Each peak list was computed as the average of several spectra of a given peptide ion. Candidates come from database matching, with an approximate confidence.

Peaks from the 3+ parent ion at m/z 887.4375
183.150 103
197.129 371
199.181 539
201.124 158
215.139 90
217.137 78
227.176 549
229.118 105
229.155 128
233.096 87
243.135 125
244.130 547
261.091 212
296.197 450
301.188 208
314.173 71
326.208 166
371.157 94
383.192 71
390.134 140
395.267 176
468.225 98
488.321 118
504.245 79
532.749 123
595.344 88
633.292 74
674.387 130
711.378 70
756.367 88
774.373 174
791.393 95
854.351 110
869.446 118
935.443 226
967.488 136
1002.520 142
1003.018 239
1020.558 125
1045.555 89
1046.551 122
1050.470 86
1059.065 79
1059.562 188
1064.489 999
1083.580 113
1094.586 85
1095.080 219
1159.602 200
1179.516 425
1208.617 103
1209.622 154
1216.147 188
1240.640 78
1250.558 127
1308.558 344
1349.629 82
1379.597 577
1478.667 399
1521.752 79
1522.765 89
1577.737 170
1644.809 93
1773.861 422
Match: LLMEETGIPVVVAEDPLTC(+305.07)VAR
Probability correct: 0.90
Alternatives: nothing close
Elemental formula: C113H190N28O39S3; Protein's organism: Escherichia coli; Residues whose order the peaks leave open: M3-G7, P9-V10, P16-L17, T18-R22
Ion assignments:
183.150 103 unassigned
197.129 371 internal PV
199.181 539 a2
201.124 158 unassigned
215.139 90 internal LT
217.137 78 unassigned
227.176 549 b2
229.118 105 unassigned
229.155 128 unassigned
233.096 87 internal ME-CO
243.135 125 unassigned
244.130 547 unassigned
261.091 212 internal ME
296.197 450 internal PVV
301.188 208 unassigned
314.173 71 unassigned
326.208 166 unassigned
371.157 94 unassigned
383.192 71 unassigned
390.134 140 internal MEE
395.267 176 internal PVVV
468.225 98 unassigned
488.321 118 unassigned
504.245 79 unassigned
532.749 123 y7++
595.344 88 internal PVVVAE
633.292 74 unassigned
674.387 130 unassigned
711.378 70 unassigned
756.367 88 b7-H2O
774.373 174 b7
791.393 95 unassigned
854.351 110 y5
869.446 118 b8-H2O
935.443 226 unassigned
967.488 136 unassigned
1002.520 142 unassigned
1003.018 239 unassigned
1020.558 125 unassigned
1045.555 89 unassigned
1046.551 122 unassigned
1050.470 86 unassigned
1059.065 79 unassigned
1059.562 188 unassigned
1064.489 999 y7
1083.580 113 b10
1094.586 85 unassigned
1095.080 219 unassigned
1159.602 200 unassigned
1179.516 425 y8
1208.617 103 unassigned
1209.622 154 unassigned
1216.147 188 unassigned
1240.640 78 unassigned
1250.558 127 unassigned
1308.558 344 y9
1349.629 82 unassigned
1379.597 577 y10
1478.667 399 y11
1521.752 79 unassigned
1522.765 89 unassigned
1577.737 170 y12
1644.809 93 unassigned
1773.861 422 y14

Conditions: The sample comes from Escherichia coli. Fragmentation: HCD.